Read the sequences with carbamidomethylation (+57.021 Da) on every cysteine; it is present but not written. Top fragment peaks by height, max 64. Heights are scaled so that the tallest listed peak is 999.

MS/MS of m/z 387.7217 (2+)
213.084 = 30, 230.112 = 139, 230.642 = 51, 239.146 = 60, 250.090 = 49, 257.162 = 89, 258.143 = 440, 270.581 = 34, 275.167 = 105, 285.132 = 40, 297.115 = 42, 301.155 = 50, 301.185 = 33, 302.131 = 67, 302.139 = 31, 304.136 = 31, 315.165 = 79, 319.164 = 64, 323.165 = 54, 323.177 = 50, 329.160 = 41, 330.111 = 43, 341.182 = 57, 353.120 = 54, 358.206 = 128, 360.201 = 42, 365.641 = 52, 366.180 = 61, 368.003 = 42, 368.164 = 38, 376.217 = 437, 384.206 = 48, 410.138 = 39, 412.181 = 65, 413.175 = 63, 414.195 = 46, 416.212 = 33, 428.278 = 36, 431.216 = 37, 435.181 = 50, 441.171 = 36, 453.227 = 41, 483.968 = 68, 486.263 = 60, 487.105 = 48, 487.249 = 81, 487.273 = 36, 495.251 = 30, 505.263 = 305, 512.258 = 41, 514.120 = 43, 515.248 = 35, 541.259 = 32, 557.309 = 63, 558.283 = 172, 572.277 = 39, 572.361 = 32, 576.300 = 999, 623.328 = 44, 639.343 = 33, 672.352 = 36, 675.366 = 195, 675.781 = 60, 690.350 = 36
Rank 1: VVAETQK
Est. probability: 99%
Alternatives: -
Mods: none; Mass error: +0.7 ppm; Bond coverage: 5 of 6; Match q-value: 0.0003; Source protein: Probable GTP-binding protein EngB (engB, B8H1E7); Species: Caulobacter vibrioides; Order not fixed by the main ion series: Q6-K7
Assigned peaks: 230.112 (internal TQ), 257.162 (y2-18), 258.143 (y2-17), 275.167 (y2), 302.131 (internal AET), 358.206 (y3-18), 376.217 (y3), 487.249 (y4-18), 505.263 (y4), 558.283 (y5-18), 576.300 (y5), 675.366 (y6)

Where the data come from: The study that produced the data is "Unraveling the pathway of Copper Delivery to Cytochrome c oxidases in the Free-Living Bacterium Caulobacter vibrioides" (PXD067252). Species of origin: Caulobacter vibrioides NA1000. Protease used: trypsin. MS instrument: timsTOF Pro.